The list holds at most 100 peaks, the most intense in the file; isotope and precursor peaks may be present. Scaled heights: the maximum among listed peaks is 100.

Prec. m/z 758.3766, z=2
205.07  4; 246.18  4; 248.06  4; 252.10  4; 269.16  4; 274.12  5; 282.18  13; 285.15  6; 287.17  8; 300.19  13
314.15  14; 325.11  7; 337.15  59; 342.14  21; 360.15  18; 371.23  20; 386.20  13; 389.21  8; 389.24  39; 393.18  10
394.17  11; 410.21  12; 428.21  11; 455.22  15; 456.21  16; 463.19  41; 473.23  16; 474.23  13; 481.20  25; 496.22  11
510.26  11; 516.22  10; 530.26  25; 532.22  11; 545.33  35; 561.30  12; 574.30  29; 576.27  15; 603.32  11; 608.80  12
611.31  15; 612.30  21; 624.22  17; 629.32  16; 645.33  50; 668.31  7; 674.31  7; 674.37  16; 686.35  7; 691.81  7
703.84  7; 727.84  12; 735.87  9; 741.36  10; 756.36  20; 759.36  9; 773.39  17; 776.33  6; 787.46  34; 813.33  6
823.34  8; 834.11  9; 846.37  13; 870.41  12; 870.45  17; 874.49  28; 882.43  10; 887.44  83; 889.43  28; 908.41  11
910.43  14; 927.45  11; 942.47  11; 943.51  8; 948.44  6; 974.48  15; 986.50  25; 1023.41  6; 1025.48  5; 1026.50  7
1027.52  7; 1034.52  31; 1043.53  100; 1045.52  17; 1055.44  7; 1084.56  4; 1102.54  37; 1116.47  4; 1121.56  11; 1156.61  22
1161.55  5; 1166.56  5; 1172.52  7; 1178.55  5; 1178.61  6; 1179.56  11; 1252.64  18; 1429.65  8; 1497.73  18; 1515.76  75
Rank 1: GSTNLGVNQAGFTLH
How sure: probable, 90%
Mods: none | Explained intensity: 36% | Bond coverage: 9 of 14 | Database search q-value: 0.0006 | Source protein: Alpha-adducin (ADD1, P35611) | Precursor neutral mass: 1514.739 Da
Marked peaks: 269.16 [y2], 574.30 [y5], 645.33 [y6], 773.39 [y7], 887.44 [y8], 986.50 [y9], 1043.53 [y10], 1156.61 [y11], 686.35 [y13^2], 360.15 [b4], 473.23 [b5], 530.26 [b6], 629.32 [b7], 942.47 [b10], 756.36 [y7-NH3], 870.41 [y8-NH3], 1026.50 [y10-NH3], 1252.64 [y12-H2O], 342.14 [b4-H2O], 455.22 [b5-H2O], 456.21 [b5-NH3], 611.31 [b7-H2O], 612.30 [b7-NH3], 314.15 [int NQA], 386.20 [int TNLG]

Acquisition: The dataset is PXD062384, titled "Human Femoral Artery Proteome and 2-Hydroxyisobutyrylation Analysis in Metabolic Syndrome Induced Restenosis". The sample comes from Homo sapiens. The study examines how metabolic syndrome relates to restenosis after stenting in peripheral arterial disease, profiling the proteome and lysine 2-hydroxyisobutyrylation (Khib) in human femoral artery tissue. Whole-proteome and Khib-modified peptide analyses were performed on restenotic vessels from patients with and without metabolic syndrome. Protease: trypsin. Spectra from timsTOF Pro. Charge deconvolution was applied to those fragments whose charge was readable.